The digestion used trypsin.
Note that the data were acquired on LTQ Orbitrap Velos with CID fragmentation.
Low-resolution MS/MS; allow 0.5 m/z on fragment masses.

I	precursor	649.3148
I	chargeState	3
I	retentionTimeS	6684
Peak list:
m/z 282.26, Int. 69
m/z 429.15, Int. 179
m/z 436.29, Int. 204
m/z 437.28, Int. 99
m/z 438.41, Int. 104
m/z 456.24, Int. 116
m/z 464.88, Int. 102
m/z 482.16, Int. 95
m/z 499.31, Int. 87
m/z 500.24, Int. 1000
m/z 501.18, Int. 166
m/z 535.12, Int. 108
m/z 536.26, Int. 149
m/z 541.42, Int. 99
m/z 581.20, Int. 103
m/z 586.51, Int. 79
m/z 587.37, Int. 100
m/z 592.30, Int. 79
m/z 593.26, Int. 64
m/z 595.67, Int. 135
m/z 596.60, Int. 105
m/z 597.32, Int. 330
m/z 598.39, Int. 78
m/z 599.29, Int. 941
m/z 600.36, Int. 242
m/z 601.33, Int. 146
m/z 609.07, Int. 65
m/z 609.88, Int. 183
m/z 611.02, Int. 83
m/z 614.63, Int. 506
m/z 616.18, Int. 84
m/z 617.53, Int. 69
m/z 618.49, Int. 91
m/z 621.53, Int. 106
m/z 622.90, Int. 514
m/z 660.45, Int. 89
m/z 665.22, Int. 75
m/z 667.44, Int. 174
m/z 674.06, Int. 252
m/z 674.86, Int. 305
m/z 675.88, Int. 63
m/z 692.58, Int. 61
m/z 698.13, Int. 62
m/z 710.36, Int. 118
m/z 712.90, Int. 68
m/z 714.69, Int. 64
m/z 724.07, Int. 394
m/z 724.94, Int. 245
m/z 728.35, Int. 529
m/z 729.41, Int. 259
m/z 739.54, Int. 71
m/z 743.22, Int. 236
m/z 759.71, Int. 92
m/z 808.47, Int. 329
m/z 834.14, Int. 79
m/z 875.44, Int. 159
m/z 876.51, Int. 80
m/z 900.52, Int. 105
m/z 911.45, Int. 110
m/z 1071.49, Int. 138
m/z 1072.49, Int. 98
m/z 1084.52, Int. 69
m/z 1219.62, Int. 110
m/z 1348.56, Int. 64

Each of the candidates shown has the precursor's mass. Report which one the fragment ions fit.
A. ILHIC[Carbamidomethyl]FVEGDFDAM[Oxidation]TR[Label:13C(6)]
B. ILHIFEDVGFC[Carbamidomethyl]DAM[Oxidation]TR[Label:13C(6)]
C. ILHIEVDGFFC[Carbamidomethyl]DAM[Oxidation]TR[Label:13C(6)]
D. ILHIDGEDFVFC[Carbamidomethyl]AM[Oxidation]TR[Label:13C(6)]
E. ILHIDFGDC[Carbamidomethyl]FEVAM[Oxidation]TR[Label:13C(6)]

Answer E: ILHIDFGDC[Carbamidomethyl]FEVAM[Oxidation]TR[Label:13C(6)]. b and y ions matched to peaks: 7 for A, 7 for B, 8 for C, 7 for D and 17 for E.

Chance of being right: 99%
Annotated peaks:
- y(2), 282.26
- y(3), 429.15
- y(7)++, 438.41
- b(8)++, 456.24
- y(4)-H2O, 482.16
- y(4), 500.24
- y(4) M+1, 501.18
- b(9)++, 536.26
- b(5), 592.30
- y(5), 599.29
- y(5) M+1, 600.36
- b(10)++, 609.88
- b(11)-H2O++, 665.22
- y(6)-H2O, 710.36
- b(12)++, 724.07
- y(6), 728.35
- y(6) M+1, 729.41
- b(6), 739.54
- b(13)++, 759.71
- y(7), 875.44
- y(7) M+1, 876.51
- b(8), 911.45
- b(9), 1071.49
- b(9) M+1, 1072.49